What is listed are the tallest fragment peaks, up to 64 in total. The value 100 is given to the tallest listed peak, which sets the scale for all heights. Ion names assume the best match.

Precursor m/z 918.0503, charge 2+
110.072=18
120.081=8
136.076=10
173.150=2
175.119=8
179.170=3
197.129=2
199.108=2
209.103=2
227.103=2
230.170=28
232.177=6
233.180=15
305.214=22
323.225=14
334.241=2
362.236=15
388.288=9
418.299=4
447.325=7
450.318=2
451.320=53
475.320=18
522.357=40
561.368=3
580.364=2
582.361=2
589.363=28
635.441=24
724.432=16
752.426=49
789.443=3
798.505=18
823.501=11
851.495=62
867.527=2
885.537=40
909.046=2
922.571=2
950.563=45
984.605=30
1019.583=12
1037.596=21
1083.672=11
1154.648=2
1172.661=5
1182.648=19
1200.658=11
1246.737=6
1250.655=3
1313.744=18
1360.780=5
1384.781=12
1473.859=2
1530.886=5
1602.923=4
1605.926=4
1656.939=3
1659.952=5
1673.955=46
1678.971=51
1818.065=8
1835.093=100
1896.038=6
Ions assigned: 136.076 -> imm Y, 305.214 -> tag ion, 334.241 -> a1, 362.236 -> b1, 447.325 -> a2, 451.320 -> y1, 475.320 -> b2, 522.357 -> y2, 561.368 -> a3, 589.363 -> b3, 635.441 -> y3, 724.432 -> a4, 752.426 -> b4, 798.505 -> y4, 823.501 -> a5, 851.495 -> b5, 867.527 -> y5-18, 885.537 -> y5, 909.046 -> precursor-18^2+, 922.571 -> a6, 950.563 -> b6, 984.605 -> y6, 1019.583 -> b7-18, 1037.596 -> b7, 1083.672 -> y7, 1172.661 -> a8, 1182.648 -> b8-18, 1200.658 -> b8, 1246.737 -> y8, 1313.744 -> b9, 1360.780 -> y9, 1384.781 -> b10, 1473.859 -> y10, 1835.093 -> precursor
Top hit: [TMTpro]-GLNYVVSYLAK[TMTpro] (very strong)
Mass error: +0.6 ppm
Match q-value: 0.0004
Source protein: Endonuclease domain-containing 1 protein (ENDOD1, A0A9F2R5K4)
Protein positions: 453-463
Protein's organism: Python bivittatus
Neutral mass: 1834.086 Da
Stretches of unproven order: none

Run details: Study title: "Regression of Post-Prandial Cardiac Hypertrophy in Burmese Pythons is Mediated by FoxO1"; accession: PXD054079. organism=Python bivittatus. The protein sample was treated with trypsin for digestion. The measurements were made on Q Exactive HF-X. Processing: isotope clusters collapsed and converted to charge 1; other peaks left as measured.